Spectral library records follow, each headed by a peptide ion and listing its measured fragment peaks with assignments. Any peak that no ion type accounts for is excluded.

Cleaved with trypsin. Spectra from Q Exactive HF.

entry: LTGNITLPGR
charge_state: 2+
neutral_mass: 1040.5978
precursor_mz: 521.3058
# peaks
827.466,53 "y8";
656.412,13 "y6";
543.324,100 "y5";
442.276,32 "y4";
386.204,13 "b4";
329.192,48 "y3";
312.165,15 "y3-NH3";
215.139,33 "b2";
197.127,11 "b2-H2O";
187.143,29 "a2";
175.118,27 "y1"
ID confidence: very high